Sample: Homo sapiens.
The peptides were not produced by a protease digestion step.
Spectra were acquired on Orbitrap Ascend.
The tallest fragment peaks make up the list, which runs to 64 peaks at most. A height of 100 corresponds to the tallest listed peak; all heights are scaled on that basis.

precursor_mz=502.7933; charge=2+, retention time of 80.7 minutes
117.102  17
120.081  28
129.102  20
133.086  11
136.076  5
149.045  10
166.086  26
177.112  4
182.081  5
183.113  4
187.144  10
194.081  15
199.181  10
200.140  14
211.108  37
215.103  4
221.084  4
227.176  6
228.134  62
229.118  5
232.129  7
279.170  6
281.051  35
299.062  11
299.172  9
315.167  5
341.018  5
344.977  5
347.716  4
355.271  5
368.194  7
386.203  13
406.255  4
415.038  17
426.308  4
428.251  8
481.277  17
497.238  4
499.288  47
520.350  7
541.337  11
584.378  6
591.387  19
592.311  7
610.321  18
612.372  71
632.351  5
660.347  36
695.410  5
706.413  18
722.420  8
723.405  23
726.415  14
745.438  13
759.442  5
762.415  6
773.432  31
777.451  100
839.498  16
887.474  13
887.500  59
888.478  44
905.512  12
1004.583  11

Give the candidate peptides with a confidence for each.
VQADAKLLF, secure, 99%

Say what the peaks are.
- immonium F, 120.081
- y1, 166.086
- LL-CO internal, 199.181
- a2, 200.140
- b2-NH3, 211.108
- LL internal, 227.176
- b2, 228.134
- y2, 279.170
- b3, 299.172
- DAK internal, 315.167
- KLL internal, 355.271
- ADAK internal, 386.203
- AKLL internal, 426.308
- DAKL internal, 428.251
- y4, 520.350
- y5, 591.387
- y6, 706.413
- b7, 726.415
- y7-H2O, 759.442
- y7, 777.451
- b8, 839.498
- y8-H2O, 887.500
- y8-NH3, 888.478
- y8, 905.512
- parent, 1004.583